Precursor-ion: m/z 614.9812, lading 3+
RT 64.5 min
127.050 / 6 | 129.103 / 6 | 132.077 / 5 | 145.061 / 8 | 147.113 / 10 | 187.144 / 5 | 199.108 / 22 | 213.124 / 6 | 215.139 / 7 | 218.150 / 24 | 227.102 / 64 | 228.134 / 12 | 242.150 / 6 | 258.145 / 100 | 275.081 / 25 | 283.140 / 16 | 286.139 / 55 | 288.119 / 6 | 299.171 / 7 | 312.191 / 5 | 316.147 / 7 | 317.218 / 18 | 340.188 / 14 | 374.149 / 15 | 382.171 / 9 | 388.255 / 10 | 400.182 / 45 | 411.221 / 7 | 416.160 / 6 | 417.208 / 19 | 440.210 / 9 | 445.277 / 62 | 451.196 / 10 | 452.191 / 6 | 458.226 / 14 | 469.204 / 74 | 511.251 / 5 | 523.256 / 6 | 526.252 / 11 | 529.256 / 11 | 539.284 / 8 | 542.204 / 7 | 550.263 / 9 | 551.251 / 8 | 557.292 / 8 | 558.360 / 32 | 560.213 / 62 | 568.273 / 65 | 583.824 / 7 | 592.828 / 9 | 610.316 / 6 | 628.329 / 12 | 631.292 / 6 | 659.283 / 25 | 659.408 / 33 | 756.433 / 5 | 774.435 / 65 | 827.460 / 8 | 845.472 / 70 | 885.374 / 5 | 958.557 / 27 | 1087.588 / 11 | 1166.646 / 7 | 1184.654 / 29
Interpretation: (+57.02)-DLNC(+57.02)VPEIADTLGAVAK
Match confidence: low
Alternative assignments: D(+57.02)LNC(+57.02)VPEIADTLGAVAK - very low
The peaks do not settle the modification site.
Observed mass: 1841.922 Da
Labelled peaks (top candidate):
129.103  y1-H2O
145.061  a1
147.113  y1
187.144  TL-CO internal
199.108  PE-CO internal
215.139  TL internal
218.150  y2
227.102  PE internal
228.134  LN internal
242.150  LGA internal
258.145  a2
275.081  NC(+57.02) internal
286.139  b2
288.119  ADT internal
299.171  GAVA internal
317.218  y3
340.188  PEI internal
374.149  NC(+57.02)V internal
382.171  b3-H2O
388.255  y4
400.182  b3
411.221  PEIA internal
445.277  y5
526.252  PEIAD internal
542.204  b4-H2O
558.360  y6
560.213  b4
583.824  y12-H2O 2+
592.828  y12 2+
659.283  b5
659.408  y7
774.435  y8
827.460  y9-H2O
845.472  y9
885.374  b7
958.557  y10
1166.646  y12-H2O
1184.654  y12

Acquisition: Species sampled: Homo sapiens. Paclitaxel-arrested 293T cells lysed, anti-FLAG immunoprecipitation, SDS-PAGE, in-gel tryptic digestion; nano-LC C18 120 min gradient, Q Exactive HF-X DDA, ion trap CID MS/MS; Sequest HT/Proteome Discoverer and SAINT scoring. The digest was prepared with trypsin. Note that fragmentation was by HCD.